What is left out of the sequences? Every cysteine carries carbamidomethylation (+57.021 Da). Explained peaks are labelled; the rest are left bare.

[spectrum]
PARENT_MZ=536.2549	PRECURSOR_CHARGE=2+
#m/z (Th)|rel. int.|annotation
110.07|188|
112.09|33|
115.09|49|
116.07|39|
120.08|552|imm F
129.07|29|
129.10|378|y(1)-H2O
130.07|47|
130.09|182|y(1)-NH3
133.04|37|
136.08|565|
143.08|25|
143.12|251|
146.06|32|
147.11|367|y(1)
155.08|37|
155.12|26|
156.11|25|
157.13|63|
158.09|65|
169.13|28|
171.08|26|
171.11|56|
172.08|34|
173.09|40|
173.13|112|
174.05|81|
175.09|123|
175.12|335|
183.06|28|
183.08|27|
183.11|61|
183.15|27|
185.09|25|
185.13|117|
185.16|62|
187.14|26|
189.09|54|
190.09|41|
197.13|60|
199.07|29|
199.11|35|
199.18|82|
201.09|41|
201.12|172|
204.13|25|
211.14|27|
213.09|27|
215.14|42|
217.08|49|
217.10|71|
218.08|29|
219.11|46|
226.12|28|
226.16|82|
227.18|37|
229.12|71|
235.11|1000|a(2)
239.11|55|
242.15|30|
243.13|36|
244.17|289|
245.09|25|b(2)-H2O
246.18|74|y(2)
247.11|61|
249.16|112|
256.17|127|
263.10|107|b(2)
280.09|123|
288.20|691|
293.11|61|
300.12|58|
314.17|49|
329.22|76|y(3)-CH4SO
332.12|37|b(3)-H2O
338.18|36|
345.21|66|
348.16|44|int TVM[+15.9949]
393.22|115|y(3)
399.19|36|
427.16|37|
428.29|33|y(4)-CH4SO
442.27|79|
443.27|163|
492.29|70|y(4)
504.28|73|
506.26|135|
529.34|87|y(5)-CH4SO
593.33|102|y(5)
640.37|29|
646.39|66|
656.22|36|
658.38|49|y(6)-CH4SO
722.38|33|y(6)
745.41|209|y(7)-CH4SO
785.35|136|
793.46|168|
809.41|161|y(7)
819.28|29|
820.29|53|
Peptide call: DFSETVM[+15.9949]VK
Posterior probability: 99%
Formula: C46H74N10O17S
Precursor mass error: -0.2 ppm
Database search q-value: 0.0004
Measured neutral mass: 1070.495 Da
Stretches of unproven order: D1-F2

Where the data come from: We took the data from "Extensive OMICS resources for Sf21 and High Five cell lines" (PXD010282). The study covers Spodoptera frugiperda and Trichoplusia ni. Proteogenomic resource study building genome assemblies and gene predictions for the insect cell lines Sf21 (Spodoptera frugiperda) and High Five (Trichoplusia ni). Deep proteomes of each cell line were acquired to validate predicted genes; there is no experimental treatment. Recorded for this sample: strain: Sf21; material: cells; extract: tryptic peptides, high pH reversed-phase prefractionated; method: MaxQuant Andromeda peak list, HCD FTMS. Protease used: trypsin. Where isotope peaks gave a fragment's charge, it was converted to its singly charged m/z.